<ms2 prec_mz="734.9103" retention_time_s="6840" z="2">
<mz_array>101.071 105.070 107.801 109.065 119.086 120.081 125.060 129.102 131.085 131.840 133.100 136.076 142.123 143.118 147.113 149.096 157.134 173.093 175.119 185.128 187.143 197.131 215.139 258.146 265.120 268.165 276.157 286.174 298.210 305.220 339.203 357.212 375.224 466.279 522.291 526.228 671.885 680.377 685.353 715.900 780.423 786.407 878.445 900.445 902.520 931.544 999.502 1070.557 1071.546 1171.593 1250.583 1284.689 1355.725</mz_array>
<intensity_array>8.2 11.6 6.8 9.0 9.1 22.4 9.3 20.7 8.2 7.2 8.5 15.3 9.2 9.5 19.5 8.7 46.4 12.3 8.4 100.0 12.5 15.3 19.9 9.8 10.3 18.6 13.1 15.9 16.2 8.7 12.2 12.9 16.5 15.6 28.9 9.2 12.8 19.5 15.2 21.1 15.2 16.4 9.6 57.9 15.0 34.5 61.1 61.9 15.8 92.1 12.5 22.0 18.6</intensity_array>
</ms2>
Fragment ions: y1 at 147.11; y2 at 276.16; y3 at 375.22; y4 at 522.29; y5 at 685.35; y6 at 786.41; y7 at 900.45; y8 at 999.50; y9 at 1070.56; y10 at 1171.59; y11 at 1284.69; y12 at 1355.73; b2 at 185.13; b3 at 298.21; y1-H2O at 129.10; y2-H2O at 258.15; y3-H2O at 357.21; a2 at 157.13; TA internal at 173.09; LT-CO internal at 187.14; LT internal at 215.14; TY internal at 265.12; ALT-H2O internal at 268.17; ALT internal at 286.17; NTYF internal at 526.23; Imm-F at 120.08; Imm-Y at 136.08
Best match: IALTAVNTYFVEK (0.90)
Theoretical neutral mass: 1467.7973 Da
Precursor error: +5.9 ppm
Intensity explained: 70%
Cleavages seen: 12 of 12
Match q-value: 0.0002
From protein: Cytochrome c oxidase subunit 13, mitochondrial (COX13, P32799)
Species: Saccharomyces cerevisiae
Cleavage: one end was not made by the enzyme

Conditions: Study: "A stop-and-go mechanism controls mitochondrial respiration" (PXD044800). The origin of the sample is Saccharomyces cerevisiae. Experimental condition: material: mitochondria. Proteolysis was carried out with trypsin. The spectra were recorded on Orbitrap Exploris 480.